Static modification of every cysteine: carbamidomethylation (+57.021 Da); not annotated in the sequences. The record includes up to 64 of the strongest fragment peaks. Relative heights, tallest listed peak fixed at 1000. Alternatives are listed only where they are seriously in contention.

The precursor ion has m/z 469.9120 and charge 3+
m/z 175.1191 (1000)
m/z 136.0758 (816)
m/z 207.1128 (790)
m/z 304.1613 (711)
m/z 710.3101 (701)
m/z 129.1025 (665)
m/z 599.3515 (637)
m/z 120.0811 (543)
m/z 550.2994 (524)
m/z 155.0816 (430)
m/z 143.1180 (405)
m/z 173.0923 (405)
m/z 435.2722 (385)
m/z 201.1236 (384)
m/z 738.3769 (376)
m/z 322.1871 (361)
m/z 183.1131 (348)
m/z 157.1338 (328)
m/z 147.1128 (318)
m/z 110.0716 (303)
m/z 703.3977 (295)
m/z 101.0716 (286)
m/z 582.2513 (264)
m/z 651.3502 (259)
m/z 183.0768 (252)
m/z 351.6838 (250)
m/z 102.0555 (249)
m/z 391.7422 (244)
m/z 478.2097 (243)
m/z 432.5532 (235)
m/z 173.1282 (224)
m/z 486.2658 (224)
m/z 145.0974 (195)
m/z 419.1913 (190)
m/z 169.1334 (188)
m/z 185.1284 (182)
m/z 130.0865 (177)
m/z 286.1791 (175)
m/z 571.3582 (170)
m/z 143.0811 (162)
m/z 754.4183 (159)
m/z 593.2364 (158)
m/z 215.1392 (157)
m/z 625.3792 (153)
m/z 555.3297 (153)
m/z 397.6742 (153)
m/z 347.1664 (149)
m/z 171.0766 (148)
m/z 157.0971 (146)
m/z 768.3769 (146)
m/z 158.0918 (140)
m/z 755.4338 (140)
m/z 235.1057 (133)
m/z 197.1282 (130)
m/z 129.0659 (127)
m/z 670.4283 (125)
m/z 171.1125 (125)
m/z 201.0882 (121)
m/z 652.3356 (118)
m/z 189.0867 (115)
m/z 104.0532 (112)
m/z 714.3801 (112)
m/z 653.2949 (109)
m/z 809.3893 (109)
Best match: LRDTLVGAYDER (prob. 0.99)
PTMs: none
Elemental formula: C60H98N18O21
Calculated mass: 1406.7154 Da
Precursor mass error: -0.9 ppm
Intensity explained: 30%
Backbone bonds with an ion: 8 of 11
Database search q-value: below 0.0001
From protein: Transcriptional regulator MraZ (mraZ, Q1D0S0)
Order taken from the database: L1-T4
Labelled peaks: y1 at 175.1191; imm. Y at 136.0758; y2 at 304.1613; y6 at 710.3101; b5 at 599.3515; y4 at 582.2513; imm. E at 102.0555; b4 at 486.2658; y3 at 419.1913; a5 at 571.3582; y1-NH3 at 158.0918; b7 at 755.4338; y5 at 653.2949; y7 at 809.3893

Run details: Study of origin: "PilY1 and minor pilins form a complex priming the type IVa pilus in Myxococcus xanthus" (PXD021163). The sample material stems from Myxococcus xanthus DK 1622. Recorded for this sample: strain: DK1622 derivative. Proteins were digested with trypsin. Spectra were acquired on Q Exactive.